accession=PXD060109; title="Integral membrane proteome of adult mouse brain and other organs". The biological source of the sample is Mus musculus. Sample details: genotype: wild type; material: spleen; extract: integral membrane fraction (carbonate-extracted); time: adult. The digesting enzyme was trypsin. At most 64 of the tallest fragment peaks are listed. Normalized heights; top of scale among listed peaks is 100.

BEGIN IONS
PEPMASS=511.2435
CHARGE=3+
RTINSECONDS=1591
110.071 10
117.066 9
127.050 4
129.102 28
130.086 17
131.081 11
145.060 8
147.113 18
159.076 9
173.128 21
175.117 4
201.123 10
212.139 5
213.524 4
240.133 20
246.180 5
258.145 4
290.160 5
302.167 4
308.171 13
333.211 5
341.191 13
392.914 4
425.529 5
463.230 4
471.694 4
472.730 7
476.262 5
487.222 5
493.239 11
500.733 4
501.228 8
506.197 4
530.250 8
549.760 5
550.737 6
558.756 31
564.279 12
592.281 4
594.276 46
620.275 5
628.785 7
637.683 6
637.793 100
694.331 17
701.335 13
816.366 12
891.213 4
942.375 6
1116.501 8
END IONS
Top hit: GSLSAGDKDHAC[Carbamidomethyl]SVK
Chance of being right: 99%
Not ruled out: none found
Modifications: carbamidomethylation on C12 | Calculated monoisotopic mass: 1530.7097 Da | Mass error: -0.6 ppm | Share of listed intensity explained: 80% | Bond coverage: 13 of 14 | Protein's organism: Mus musculus | Observed mass: 1530.709 Da | Residues whose order the peaks leave open: G1-S2
Fragment annotation: immonium H 110.071, a2 117.066, b2-H2O 127.050, y1-H2O 129.102, y1-NH3 130.086, internal SA-CO 131.081, b2 145.060, y1 147.113, internal SA 159.076, internal SL-CO 173.128, internal SL 201.123, b3-H2O 240.133, y2 246.180, b3 258.145, y3 333.211, y12+++ 425.529, y8++ 472.730, y4 493.239, y9++ 530.250, y10-H2O++ 549.760, y10++ 558.756, y5 564.279, y11++ 594.276, y12-H2O++ 628.785, y12++ 637.793, y13++ 694.331, y6 701.335, y7 816.366, y10 1116.501